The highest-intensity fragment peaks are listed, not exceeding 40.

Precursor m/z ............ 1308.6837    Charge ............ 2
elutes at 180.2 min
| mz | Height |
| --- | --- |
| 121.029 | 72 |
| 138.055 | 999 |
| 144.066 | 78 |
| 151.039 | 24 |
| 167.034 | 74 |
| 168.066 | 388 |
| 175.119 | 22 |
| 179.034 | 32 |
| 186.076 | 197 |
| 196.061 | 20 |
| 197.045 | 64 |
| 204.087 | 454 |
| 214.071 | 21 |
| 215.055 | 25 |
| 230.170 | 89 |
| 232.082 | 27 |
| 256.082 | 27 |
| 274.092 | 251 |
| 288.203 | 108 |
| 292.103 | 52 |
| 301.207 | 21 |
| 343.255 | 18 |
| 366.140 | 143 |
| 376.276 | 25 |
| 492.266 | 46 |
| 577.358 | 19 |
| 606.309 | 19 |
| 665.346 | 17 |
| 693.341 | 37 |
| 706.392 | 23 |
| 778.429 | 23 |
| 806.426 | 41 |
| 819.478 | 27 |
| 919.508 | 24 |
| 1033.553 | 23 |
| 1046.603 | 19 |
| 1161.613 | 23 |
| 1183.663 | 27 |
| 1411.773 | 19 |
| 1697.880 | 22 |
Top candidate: (tmt)-FDNSLINQIENLNIQVEDIR
Confidence: very likely
Modifications: a TMT 6/10/11-plex tag on the N-terminus; Elemental formula: C111[13C]4H187N30[15N]O38; Calculated mass: 2615.3758 Da; Precursor mass error: -8.8 ppm; Explained intensity: 14%; Bonds covered: 9 of 19; Protein: Lysyl oxidase homolog 2 (LOXL2, Q9Y4K0); Location: 168-187; Taxon: Homo sapiens; Observed mass: 2615.353 Da; Order taken from the database: F1-D2, I9-D18
Peak assignments:
y1 175.119
tag ion 230.170
y2 288.203
b2 492.266
b3 606.309
a4 665.346
b4 693.341
a5 778.429
b5 806.426
b6 919.508
b7 1033.553
b8 1161.613
y14 1697.880

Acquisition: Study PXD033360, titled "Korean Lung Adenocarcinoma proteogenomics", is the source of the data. Species of origin: Homo sapiens. Sample conditions: material: lung tissue; clinical group: never-smoker lung adenocarcinoma without EGFR or ALK alteration; extract: tryptic peptides, high-pH reversed-phase fraction, global proteome; fraction: 17. The proteins underwent trypsin digestion. Instrument: Q Exactive, HCD.